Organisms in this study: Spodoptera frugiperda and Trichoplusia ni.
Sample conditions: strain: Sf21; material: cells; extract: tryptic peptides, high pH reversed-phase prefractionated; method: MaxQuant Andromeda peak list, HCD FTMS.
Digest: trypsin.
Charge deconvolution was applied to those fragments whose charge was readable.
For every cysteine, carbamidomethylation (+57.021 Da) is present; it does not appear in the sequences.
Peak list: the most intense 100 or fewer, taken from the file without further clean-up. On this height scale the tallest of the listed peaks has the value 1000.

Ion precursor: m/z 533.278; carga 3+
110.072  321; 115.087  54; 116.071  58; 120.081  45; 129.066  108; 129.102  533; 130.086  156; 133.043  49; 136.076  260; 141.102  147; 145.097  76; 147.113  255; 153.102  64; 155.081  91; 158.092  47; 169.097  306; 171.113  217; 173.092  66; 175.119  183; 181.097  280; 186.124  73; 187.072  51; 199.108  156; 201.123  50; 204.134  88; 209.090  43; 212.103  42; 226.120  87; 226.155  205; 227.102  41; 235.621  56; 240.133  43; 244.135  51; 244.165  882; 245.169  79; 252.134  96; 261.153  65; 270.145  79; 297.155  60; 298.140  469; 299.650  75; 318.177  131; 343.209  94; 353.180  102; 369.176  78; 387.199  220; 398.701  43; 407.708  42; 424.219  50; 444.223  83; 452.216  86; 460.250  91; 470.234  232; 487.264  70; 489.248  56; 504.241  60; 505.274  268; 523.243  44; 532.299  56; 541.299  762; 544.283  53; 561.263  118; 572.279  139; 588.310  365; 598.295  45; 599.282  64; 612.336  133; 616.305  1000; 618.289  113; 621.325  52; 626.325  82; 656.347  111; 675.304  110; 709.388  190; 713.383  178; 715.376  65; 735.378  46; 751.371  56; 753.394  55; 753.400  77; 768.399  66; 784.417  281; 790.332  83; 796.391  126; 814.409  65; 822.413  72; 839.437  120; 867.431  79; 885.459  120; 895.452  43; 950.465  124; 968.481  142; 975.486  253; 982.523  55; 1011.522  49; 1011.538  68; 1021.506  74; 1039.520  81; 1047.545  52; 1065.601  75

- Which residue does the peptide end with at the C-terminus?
  Lysine (K)

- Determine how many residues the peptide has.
  Residues: 15.

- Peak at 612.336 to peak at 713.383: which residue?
  The match is threonine (T): gap 101.047, residue mass 101.048.

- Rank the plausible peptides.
  RTETQPTATAPAEPK [firm, 99%]

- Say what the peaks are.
  - 129.102: y1-H2O
- 130.086: y1-NH3
- 147.113: y1
- 226.155: y2-H2O
- 235.621: b4-H2O²⁺
- 240.133: internal APA
- 244.165: y2
- 245.169: y2 iso1
- 252.134: internal PTA-H2O
- 270.145: internal PTA
- 298.140: internal PAE
- 299.650: b5-H2O²⁺
- 369.176: internal APAE
- 387.199: b3
- 398.701: b7-H2O²⁺
- 407.708: b7²⁺
- 470.234: b4-H2O
- 541.299: y5
- 588.310: a5
- 598.295: b5-H2O
- 599.282: b5-NH3
- 612.336: y6
- 616.305: b5
- 713.383: y7
- 784.417: y8
- 796.391: b7-H2O
- 814.409: b7
- 867.431: b8-H2O
- 968.481: b9-H2O
- 982.523: y10
- 1039.520: b10-H2O

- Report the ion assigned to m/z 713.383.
  m/z: 713.383 | Ion: y7 | Description: the last 7 residues (TAPAEPK), charge 1+

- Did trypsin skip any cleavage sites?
  1 left uncut: after R1.

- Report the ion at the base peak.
  The m/z 616.305 peak is b5, meaning the first 5 residues (RTETQ), charge 1+.

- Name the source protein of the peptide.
  SFRICE_008904 (SFRICE_008904, A0A2H1WT88, Spodoptera frugiperda), residues 217 to 231; number of other genes with the same peptide: 2.